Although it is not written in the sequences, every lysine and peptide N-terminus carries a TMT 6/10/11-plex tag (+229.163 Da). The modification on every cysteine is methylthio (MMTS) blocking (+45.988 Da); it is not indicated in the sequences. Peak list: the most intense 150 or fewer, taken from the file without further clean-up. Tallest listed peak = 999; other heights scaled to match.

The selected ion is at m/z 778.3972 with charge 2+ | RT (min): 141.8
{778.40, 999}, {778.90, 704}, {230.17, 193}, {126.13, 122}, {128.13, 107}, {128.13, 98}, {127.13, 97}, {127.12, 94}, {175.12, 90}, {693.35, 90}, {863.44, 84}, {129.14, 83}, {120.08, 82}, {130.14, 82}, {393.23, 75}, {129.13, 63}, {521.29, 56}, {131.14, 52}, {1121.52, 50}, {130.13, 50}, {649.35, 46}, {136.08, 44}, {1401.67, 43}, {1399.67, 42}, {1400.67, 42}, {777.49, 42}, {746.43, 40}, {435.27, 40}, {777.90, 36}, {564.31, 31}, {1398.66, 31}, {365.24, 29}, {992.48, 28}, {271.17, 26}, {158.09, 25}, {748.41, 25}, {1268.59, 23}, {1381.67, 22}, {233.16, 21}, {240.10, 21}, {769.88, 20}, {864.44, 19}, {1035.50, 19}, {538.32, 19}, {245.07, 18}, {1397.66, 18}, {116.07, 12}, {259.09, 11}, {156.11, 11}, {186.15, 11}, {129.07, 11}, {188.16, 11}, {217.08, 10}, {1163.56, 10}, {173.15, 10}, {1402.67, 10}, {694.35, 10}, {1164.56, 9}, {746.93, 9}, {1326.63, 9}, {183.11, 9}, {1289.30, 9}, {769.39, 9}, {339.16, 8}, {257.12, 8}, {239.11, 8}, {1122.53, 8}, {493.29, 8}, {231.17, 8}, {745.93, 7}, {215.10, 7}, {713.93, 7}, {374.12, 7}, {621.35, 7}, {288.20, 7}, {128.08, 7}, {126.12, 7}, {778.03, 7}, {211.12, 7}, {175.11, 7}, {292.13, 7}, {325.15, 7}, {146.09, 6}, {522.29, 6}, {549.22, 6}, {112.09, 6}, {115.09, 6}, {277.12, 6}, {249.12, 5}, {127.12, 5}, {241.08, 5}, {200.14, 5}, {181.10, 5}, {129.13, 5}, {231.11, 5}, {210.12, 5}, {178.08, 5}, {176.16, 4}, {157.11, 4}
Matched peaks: 175.12 y1 +R | 288.20 y2 +L | 435.27 y3 +F | 564.31 y4 +E | 693.35 y5 +E | 1035.50 y8 +QVD | 1163.56 y9 +Q | 393.23 b1 +Y | 521.29 b2 +Q | 649.35 b3 +Q | 748.41 b4 +V | 863.44 b5 +D | 992.48 b6 +E | 1121.52 b7 +E | 1268.59 b8 +F | 1381.67 b9 +L | 157.11 y1-H2O | 158.09 y1-NH3 | 271.17 y2-NH3 | 365.24 a1 | 493.29 a2 | 621.35 a3 | 769.39 p-H2O 2+ | 769.88 p-NH3 2+ | 778.40 p 2+ | 215.10 internal VD | 217.08 internal DE-CO | 241.08 internal EE-H2O | 245.07 internal DE | 249.12 internal EF-CO | 257.12 internal QQ | 259.09 internal EE | 277.12 internal EF | 374.12 internal DEE | 112.09 immonium R-NH3 | 120.08 immonium F | 136.08 immonium Y | 230.17 intact tag | 126.12 tag reporter | 126.13 tag reporter | 127.12 tag reporter | 127.12 tag reporter | 127.13 tag reporter | 128.13 tag reporter | 128.13 tag reporter | 129.13 tag reporter | 129.13 tag reporter | 129.14 tag reporter | 130.13 tag reporter | 130.14 tag reporter | 131.14 tag reporter | 231.17 intact tag isotope | 522.29 b2 isotope | 694.35 y5 isotope | 778.90 p 2+ isotope | 864.44 b5 isotope | 1122.53 b7 isotope | 1164.56 y9 isotope
Interpretation: YQQVDEEFLR
Confidence: 99%
Modifications: only the fixed ones
Formula: C67[13C]4H107N16[15N]O22
Calculated mass: 1554.7881 Da
Error: -5.3 ppm
Backbone bonds with an ion: 9 of 9

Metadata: Species listed for the study: Mus musculus and Rattus norvegicus. Digestion was done with trypsin. The mass spectrometer was Q Exactive HF.